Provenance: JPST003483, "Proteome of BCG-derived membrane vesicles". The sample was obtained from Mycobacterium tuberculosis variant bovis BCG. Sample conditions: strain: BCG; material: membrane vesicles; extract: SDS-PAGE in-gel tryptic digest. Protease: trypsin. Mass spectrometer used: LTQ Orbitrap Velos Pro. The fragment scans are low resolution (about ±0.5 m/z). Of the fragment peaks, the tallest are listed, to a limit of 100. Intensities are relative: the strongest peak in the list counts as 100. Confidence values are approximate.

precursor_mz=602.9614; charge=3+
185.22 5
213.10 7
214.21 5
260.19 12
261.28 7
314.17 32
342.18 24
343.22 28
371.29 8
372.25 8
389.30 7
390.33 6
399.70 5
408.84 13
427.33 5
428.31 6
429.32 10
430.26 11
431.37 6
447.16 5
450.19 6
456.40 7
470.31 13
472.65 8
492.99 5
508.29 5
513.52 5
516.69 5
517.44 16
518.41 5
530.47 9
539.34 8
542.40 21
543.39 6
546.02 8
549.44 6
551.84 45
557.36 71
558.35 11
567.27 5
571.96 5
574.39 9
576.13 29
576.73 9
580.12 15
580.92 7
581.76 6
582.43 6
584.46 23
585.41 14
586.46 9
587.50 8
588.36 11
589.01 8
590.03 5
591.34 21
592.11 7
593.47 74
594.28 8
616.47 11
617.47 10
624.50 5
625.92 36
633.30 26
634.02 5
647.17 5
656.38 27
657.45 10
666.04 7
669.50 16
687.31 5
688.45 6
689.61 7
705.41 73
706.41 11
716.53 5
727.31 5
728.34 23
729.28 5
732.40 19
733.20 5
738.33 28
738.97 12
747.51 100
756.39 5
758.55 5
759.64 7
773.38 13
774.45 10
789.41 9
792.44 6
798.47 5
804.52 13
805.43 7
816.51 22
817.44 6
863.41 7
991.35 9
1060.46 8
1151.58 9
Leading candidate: LGEELYSAQC[Carbamidomethyl]VSRPPT [99%]
Elemental formula: C77H123N21O27S
Explained intensity: 44%
Backbone bonds with an ion: 10 of 15
From protein: Bacterioferritin BfrA (bfr, P9WPQ9)
Residues: 144-159
Species: Mycobacterium tuberculosis
Neutral mass: 1805.862 Da
Explained peaks: y3 314.17, y7++ 408.84, b4 429.32, y4 470.31, y8++ 472.65, y9++ 508.29, y5-H2O 539.34, b5 542.40, b5 13C 543.39, y10++ 551.84, y5 557.36, y5 13C 558.35, b11++ 625.92, y11++ 633.30, y6 656.38, y6 13C 657.45, b12++ 669.50, b6 705.41, b6 13C 706.41, b13++ 747.51, b7 792.44, y7-H2O 798.47, y7 816.51, y7 13C 817.44, b8 863.41, b10 1151.58